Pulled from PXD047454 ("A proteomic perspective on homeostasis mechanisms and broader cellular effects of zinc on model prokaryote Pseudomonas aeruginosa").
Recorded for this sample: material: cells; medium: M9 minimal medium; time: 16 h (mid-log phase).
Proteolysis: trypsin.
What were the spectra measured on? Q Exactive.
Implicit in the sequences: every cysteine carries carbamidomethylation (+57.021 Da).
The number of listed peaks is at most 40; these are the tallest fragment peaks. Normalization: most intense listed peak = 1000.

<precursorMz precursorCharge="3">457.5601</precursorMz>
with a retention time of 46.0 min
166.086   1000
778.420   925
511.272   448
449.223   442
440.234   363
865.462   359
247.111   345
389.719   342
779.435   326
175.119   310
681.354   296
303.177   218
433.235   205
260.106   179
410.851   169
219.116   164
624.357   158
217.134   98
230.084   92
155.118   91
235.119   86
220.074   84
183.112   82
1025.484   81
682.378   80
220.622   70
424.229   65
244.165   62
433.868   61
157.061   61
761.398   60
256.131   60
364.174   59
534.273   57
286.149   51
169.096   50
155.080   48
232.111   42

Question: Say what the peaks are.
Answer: 155.080 -> int(PG) | 175.119 -> y1 | 183.112 -> b2-CH4SO | 219.116 -> a2 | 220.622 -> y3^2 | 232.111 -> int(VC-CO) | 247.111 -> b2 | 260.106 -> int(VC) | 286.149 -> y2-NH3 | 303.177 -> y2 | 389.719 -> y7^2 | 424.229 -> y8-H2O^2 | 433.235 -> y8^2 | 440.234 -> y3 | 511.272 -> y4 | 624.357 -> y5 | 761.398 -> y7-NH3 | 865.462 -> y8 | 1025.484 -> y9

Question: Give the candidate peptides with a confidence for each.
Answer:
  VM(ox)VCSPGLAHQR, probability 99%